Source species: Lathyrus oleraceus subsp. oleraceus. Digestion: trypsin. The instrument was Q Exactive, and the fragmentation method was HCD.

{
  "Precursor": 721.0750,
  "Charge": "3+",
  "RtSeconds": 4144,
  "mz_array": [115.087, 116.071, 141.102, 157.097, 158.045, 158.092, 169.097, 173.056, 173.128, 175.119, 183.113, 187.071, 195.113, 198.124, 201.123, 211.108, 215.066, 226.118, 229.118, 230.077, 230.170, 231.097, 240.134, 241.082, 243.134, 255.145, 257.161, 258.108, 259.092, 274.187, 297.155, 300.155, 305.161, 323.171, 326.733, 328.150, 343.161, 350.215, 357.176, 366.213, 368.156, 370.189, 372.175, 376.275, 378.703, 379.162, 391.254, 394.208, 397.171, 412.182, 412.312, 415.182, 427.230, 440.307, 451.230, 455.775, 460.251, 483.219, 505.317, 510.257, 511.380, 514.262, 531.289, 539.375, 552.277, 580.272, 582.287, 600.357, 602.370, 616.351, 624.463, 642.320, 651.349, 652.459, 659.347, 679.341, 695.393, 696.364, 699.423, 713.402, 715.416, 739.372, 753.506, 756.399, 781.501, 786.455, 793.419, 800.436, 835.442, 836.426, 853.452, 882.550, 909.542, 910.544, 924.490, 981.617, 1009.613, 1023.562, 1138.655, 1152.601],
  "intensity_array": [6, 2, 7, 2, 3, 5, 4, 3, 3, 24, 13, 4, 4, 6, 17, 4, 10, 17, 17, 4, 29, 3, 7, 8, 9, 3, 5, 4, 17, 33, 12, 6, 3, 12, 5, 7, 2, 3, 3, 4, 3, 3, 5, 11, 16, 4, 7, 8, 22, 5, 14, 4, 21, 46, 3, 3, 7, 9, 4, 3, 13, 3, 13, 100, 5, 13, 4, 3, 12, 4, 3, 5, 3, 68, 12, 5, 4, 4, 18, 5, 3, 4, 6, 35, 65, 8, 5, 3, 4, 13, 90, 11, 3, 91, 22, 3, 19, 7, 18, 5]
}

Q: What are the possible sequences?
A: (+229.16)-PLVIEEVEVAPPQAGEVR, probability 99%

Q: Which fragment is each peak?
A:
- b3+, 539.375
- b6+, 910.544
- y8+, 853.452
- b4+, 652.459
- b5+, 781.501
- b2+, 440.307
- y7+, 756.399
- y2+, 274.187
- tag ion, 230.170
- y1+, 175.119
- y9+, 924.490
- y8++, 427.230
- b7+, 1009.613
- b8+, 1138.655
- internal EV-CO, 201.123
- internal PQ, 226.118
- internal EE, 259.092
- internal EV, 229.118
- y7++, 378.703
- a2+, 412.312
- y8-NH3+, 836.426
- internal PPQAGE, 580.272
- y5+, 531.289
- a3+, 511.380
- internal PPQ, 323.171
- internal PQA, 297.155
- y6+, 659.347
- a6+, 882.550
- internal PQAGE, 483.219
- internal IE, 243.134
- internal EE-H2O, 241.082
- internal APPQ, 394.208
- internal AP-CO, 141.102
- y10+, 1023.562
- y4+, 460.251
- internal EVA, 300.155
- internal PQ-CO, 198.124
- a5+, 753.506
- internal IEE, 372.175
- y2-NH3+, 257.161
- y1-NH3+, 158.092
- y11+, 1152.601
- y6-NH3+, 642.320
- internal EV-H2O, 211.108
- y7-NH3+, 739.372
- internal GE, 187.071
- y8-H2O+, 835.442
- internal AP, 169.097
- internal AGE, 258.108
- internal PQAGEV, 582.287
- internal PP, 195.113
- internal PPQAG, 451.230
- internal EE-CO, 231.097
- y5-NH3+, 514.262
- a7+, 981.617
- y7-NH3++, 370.189
- a4+, 624.463
- internal AGEV, 357.176

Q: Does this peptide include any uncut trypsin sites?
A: Missed sites: 0.

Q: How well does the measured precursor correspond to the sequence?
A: Taking 721.0737 as the calculated m/z, the error equals +1.8 ppm.